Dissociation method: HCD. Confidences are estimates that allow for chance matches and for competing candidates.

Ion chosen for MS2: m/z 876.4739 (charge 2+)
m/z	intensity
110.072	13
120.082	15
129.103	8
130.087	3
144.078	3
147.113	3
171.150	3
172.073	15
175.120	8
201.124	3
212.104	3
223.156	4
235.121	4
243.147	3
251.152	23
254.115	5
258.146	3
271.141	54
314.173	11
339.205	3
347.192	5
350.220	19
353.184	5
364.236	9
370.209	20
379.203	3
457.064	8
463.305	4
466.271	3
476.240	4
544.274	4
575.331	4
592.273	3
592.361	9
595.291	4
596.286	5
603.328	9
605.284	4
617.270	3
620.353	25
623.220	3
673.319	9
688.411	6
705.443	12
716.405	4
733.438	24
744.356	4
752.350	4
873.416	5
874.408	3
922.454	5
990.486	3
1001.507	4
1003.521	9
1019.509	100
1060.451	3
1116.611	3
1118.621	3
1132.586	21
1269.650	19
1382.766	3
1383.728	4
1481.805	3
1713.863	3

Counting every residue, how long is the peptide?
The peptide has 16 residues.

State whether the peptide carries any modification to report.
No, none to report.

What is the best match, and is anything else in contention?
* NGVVIHLPGLFEEAEK - 0.99

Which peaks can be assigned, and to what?
110.07 immonium H | 120.08 immonium F | 129.10 y1-H2O | 130.09 y1-NH3 | 144.08 a2 | 147.11 y1 | 172.07 b2 | 223.16 IH-CO internal | 243.15 a3 | 251.15 IH internal | 254.12 b3-NH3 | 258.15 y2-H2O | 271.14 b3 | 347.19 y3 | 350.22 VIH internal | 353.18 b4-NH3 | 364.24 IHL internal | 370.21 b4 | 463.31 VIHL internal | 466.27 b5-NH3 | 476.24 y4 | 544.27 PGLFE internal | 592.36 a6 | 603.33 b6-NH3 | 605.28 y5 | 620.35 b6 | 673.32 PGLFEE internal | 705.44 a7 | 716.41 b7-NH3 | 733.44 b7 | 752.35 y6 | 922.45 y8 | 1001.51 y9-H2O | 1019.51 y9 | 1132.59 y10 | 1269.65 y11 | 1481.81 y13